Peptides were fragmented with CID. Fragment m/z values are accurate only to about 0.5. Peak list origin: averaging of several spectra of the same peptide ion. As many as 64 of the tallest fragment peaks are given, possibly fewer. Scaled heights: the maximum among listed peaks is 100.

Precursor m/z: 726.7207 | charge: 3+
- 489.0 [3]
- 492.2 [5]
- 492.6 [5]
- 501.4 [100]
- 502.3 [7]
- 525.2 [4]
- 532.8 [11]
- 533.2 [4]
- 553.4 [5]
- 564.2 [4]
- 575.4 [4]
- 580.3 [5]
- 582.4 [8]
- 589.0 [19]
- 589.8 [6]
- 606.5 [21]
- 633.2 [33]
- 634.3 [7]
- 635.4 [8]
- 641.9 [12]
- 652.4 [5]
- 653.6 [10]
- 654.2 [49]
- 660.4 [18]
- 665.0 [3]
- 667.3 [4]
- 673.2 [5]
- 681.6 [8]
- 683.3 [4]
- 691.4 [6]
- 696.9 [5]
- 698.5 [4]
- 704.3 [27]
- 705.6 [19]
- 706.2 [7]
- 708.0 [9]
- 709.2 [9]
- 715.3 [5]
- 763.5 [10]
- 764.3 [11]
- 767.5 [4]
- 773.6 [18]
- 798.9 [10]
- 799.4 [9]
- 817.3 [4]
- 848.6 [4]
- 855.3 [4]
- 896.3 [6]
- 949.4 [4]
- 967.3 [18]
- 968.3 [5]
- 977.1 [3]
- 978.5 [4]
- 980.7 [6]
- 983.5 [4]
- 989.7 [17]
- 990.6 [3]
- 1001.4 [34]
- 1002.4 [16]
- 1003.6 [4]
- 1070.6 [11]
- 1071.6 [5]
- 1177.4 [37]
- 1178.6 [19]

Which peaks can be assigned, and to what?
633.2 y5; 704.3 y6; 817.3 y7; 1001.4 y9; 501.4 y9²⁺; 606.5 y11²⁺; 641.9 y12²⁺; 705.6 y13²⁺; 763.5 y14²⁺; 798.9 y15²⁺; 989.7 y19²⁺; 582.4 b6; 896.3 b9; 967.3 b10; 532.8 b11²⁺; 1177.4 b12; 681.6 b14²⁺; 773.6 b16²⁺; 983.5 y9-H2O; 564.2 b6-H2O; 764.3 b16-H2O²⁺; 634.3 y5 iso1; 968.3 b10 iso1; 1002.4 y9 iso1; 1178.6 b12 iso1

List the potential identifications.
SIPGQVADQAPLPSLAPM(ox)LEK
Confidence in the match: 0.99

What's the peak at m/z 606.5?
Ion: y11²⁺. m/z: 606.5. Corresponds to the last 11 residues (PLPSLAPMLEK), charge 2+.

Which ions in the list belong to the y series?
y5, y6, y7, y9, y11, y12, y13, y14, y15 and y19.

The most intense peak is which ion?
m/z 501.4 is due to y9²⁺, that is, the last 9 residues (PSLAPMLEK), charge 2+.